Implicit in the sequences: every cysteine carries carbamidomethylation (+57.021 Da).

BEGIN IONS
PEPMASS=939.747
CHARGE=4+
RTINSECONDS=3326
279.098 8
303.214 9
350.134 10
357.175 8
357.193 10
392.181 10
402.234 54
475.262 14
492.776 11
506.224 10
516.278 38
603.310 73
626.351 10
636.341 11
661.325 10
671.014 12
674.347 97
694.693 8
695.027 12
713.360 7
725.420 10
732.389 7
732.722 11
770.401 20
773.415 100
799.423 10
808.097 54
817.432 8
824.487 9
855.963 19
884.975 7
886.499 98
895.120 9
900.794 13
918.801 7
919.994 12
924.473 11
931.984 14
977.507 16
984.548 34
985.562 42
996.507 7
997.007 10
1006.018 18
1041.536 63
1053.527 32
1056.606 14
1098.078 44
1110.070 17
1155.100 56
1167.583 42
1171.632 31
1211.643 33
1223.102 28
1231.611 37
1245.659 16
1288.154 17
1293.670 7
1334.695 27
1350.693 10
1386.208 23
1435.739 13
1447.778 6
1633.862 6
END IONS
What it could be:
* SDKPVVVVGSM[Oxidation]RPGTALGADGALNLYDAVLVASNPASK	secure
Modifications: oxidation on M11 | Molecular formula: C163H271N45O54S | Calculated monoisotopic mass: 3754.9564 Da | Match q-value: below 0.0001 | Order not fixed by the main ion series: S1-V6, G9-R12, P13-A16, G18-A19, P35-K38
Interpreted peaks: y4 (402.234), y5 (516.278), y6 (603.310), y7 (674.347), y8 (773.415), y9 (886.499), y10 (985.562), y11 (1056.606), y12 (1171.632), y13 (1334.695), y14 (1447.778), b6 (626.351), b7 (725.420), b8 (824.487), b12^2 (636.341), b16^2 (799.423), b17^2 (855.963), b19^2 (919.994), b20^2 (977.507), b21^2 (1006.018), b21^3 (671.014), b22^2 (1041.536), b22^3 (694.693), b23^2 (1098.078), b23^3 (732.389), b24^2 (1155.100), b24^3 (770.401), b25^2 (1211.643), b25^3 (808.097), b27^2 (1350.693), b27^3 (900.794), b28^2 (1386.208), b28^3 (924.473), b29^2 (1435.739), b21-H2O^2 (997.007), internal YD (279.098), internal YDA (350.134), internal LGAD (357.175), internal LYD (392.181), internal NLYD (506.224), b22^3 iso1 (695.027), b23^3 iso1 (732.722)
Looks chimeric with: GWIQDINETQSTTVNFPILADGDRK (3+), giving y2 (303.214), b3 (357.193), y4 (475.262), y6 (661.325), b6 (713.360), y9 (984.548), y11 (1245.659), y15 (1633.862)

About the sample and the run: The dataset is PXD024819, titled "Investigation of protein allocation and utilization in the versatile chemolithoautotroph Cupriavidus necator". Origin (species): Cupriavidus necator H16. The study asks how the chemolithoautotroph Cupriavidus necator H16 allocates its proteome across growth conditions. Cells were grown in chemostats limited by fructose, formate, succinate or ammonium, with the dilution (growth) rate raised stepwise from 0.05 to 0.25 per hour. Steady-state proteomes were quantified label-free and used to constrain a resource balance analysis model. Digestion of the proteins employed trypsin. Spectra were acquired by HCD fragmentation; the instrument was Q Exactive HF.